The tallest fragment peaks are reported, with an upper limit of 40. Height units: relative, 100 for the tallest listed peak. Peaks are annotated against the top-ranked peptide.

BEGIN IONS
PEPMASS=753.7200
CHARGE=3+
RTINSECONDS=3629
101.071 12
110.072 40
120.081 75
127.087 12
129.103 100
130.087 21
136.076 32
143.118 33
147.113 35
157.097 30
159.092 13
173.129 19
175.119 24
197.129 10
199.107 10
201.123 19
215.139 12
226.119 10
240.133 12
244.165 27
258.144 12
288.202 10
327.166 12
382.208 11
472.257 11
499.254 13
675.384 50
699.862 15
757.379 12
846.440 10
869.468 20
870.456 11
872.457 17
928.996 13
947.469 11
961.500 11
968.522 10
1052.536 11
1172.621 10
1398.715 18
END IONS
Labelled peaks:
110.072  imm. H
120.081  imm. F
129.103  a1
130.087  y1-NH3
147.113  y1
157.097  b1
197.129  int PV
240.133  y4++
258.144  b2
327.166  b3-H2O
382.208  int PVNA
499.254  b5-H2O
675.384  y6
699.862  y13++
757.379  y14++
869.468  y8
968.522  y9
1172.621  y11
1398.715  y13
Possible sequences:
- (carb)-LTSTATKDPEGFVGHPVNAFK (prob. 0.99)
Modifications: carbamylation on the N-terminus | Monoisotopic mass: 2258.1331 Da | Precursor mass error: +2.2 ppm | Share of listed intensity explained: 61% | Measured neutral mass: 2258.138 Da | Order not shown by the fragments: S3-K7, P9-E10, G11-F12, G14-H15, P16-V17, N18-F20

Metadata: Sampled organism(s): Homo sapiens. Digestion protease: trypsin. Fragmentation: HCD.